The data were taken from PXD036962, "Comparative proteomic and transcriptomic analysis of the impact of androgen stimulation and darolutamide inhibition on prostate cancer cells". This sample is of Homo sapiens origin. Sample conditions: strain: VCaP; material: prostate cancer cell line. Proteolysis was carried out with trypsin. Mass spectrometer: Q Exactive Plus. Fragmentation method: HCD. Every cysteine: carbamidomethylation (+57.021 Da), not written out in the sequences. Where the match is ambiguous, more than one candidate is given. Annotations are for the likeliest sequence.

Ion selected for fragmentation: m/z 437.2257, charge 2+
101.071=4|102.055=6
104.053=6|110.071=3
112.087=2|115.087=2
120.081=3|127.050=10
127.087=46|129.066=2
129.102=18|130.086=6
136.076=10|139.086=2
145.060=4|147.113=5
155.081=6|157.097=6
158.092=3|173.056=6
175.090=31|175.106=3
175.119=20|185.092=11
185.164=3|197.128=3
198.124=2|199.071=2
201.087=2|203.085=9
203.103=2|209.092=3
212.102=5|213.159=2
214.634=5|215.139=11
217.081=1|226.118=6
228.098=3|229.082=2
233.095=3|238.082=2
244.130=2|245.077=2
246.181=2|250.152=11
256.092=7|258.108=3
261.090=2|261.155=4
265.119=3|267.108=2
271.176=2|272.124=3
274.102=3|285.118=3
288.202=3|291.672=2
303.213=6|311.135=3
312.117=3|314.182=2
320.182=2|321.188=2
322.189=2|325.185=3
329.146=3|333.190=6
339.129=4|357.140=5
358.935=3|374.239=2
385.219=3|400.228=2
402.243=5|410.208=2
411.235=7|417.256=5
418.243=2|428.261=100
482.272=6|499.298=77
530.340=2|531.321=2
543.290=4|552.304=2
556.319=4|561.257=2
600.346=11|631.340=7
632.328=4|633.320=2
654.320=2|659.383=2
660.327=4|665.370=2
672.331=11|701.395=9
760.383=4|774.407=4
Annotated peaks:
175.119: y1
288.202: y2
402.243: y3
499.298: y4
250.152: y4(2+)
600.346: y5
701.395: y6
173.056: b2
274.102: b3
158.092: y1-NH3
271.176: y2-NH3
385.219: y3-NH3
482.272: y4-NH3
291.672: y5-H2O(2+)
256.092: b3-H2O
357.140: b4-H2O
145.060: a2
325.185: int PNL
112.087: imm R-NH3
Call: GDTTPNLR - confident
Modifications: none
Formula: C35H60N12O14
Calculated mass: 872.4352 Da
Explained intensity: 27%
Backbone bonds with an ion: 6 of 7
Protein: Ankyrin-3 (ANK3, Q12955)
Protein's organism: Homo sapiens